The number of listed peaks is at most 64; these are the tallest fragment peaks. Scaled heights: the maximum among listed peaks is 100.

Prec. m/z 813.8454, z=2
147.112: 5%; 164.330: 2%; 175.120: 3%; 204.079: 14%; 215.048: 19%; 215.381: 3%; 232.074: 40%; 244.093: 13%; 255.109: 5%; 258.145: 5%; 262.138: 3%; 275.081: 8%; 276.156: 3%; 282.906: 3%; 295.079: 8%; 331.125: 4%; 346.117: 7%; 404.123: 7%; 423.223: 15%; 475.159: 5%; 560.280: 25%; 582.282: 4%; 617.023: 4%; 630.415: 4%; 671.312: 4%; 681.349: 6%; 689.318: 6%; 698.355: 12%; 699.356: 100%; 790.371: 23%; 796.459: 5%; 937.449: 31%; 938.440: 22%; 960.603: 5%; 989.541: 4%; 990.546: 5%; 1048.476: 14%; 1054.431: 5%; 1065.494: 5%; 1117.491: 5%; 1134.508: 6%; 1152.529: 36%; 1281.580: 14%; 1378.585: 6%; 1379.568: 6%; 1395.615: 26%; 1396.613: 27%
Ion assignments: 147.112 -> y(1), 276.156 -> y(2), 423.223 -> y(3), 560.280 -> y(4), 689.318 -> y(5), 790.371 -> y(6), 937.449 -> y(7), 1065.494 -> y(8), 1152.529 -> y(9), 1281.580 -> y(10), 1395.615 -> y(11), 232.074 -> b(2), 346.117 -> b(3), 475.159 -> b(4), 258.145 -> y(2)-H2O, 671.312 -> y(5)-H2O, 1048.476 -> y(8)-NH3, 1134.508 -> y(9)-H2O, 1378.585 -> y(11)-NH3, 204.079 -> a(2), 244.093 -> NE internal, 275.081 -> C[Carbamidomethyl]N internal, 331.125 -> NES internal, 404.123 -> C[Carbamidomethyl]NE internal, 1396.613 -> y(11) iso1
Possible sequences:
- AC[Carbamidomethyl]NESQFTEHFEK: very high
Modified residues: carbamidomethylation on C2; Mass error: -1.1 ppm; Matched intensity: 60%; Protein: Uncharacterized protein (B9G79_15205, A0A1Z3NBF5); Location: 22-34; Precursor neutral mass: 1625.676 Da

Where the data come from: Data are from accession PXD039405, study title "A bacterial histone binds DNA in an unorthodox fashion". Conditions of this sample: organism: Bdellovibrio bacteriovorus; material: cells; extract: whole cell extract; method: Q Exactive, HCD, 120 min gradient. Enzyme: trypsin. Which fragmentation method? HCD.